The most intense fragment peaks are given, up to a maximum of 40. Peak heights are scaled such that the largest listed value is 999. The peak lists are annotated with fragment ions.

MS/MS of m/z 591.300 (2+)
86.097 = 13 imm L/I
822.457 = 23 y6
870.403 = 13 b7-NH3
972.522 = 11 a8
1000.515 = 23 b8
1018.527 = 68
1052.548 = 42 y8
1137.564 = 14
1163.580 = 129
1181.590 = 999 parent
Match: ETERTRNLY (highly likely, 90%)
PTMs: none
Molecular formula: C49H80N16O18
Theoretical neutral mass: 1180.5836 Da
Matched intensity: 84%
Bond coverage: 3 of 8
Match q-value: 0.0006
Protein match: Crooked neck-like protein 1 (CRNKL1, Q9BZJ0)
Position in protein: 691-699
Measured neutral mass: 1180.585 Da
Order not fixed by the main ion series: T2-E3, R4-L8

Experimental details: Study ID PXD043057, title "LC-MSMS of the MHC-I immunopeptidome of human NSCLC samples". The specimen is from Homo sapiens. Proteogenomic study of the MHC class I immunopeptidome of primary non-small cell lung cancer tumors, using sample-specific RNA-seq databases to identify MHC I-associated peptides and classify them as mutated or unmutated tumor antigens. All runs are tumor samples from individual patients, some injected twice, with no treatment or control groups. Conditions of this sample: material: lung tumor tissue; clinical group: non-small cell lung carcinoma; extract: MHC class I immunoprecipitation (W6/32), eluted peptides. Digestion protocol: none (no protease). These spectra were measured on orbitrap.